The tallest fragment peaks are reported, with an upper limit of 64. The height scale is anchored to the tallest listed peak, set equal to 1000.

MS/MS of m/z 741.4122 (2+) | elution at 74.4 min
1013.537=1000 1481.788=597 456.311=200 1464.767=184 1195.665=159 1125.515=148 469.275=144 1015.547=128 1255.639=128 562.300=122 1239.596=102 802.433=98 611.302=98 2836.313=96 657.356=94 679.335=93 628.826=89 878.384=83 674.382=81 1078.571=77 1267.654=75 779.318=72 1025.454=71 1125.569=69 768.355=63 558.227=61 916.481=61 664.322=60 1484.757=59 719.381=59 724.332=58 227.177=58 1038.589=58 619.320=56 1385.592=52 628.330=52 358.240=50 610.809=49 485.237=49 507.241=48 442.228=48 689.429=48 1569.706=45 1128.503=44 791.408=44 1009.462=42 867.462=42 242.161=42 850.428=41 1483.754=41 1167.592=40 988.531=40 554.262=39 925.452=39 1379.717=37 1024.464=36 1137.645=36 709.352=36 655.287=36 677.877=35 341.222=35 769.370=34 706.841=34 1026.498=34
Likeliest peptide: LLNQPNQW(+31.99)PLVK (confidence 0.90)
Formula: C68H108N18O19 | Calculated mass: 1480.8038 Da | Precursor error: +4.1 ppm | Share of listed intensity explained: 36% | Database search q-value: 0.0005 | Protein match: Junction plakoglobin (JUP, P14923) | Residues: 488-499 | Measured neutral mass: 1480.810 Da | Order not shown by the fragments: P9-K12
Assigned peaks:
456.311  y4
674.382  y5
802.433  y6
916.481  y7
1013.537  y8
1255.639  y10
628.330  y10²⁺
227.177  b2
341.222  b3
469.275  b4
1026.498  b8
657.356  y5-NH3
791.408  b7-NH3
1009.462  b8-NH3
558.227  int PNQW(+31.99)

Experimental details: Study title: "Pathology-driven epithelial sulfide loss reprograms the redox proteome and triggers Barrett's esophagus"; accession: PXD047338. The sample is from Homo sapiens. The sample: material: esophageal biopsy. enzyme=trypsin. Spectrometer: timsTOF Pro 2.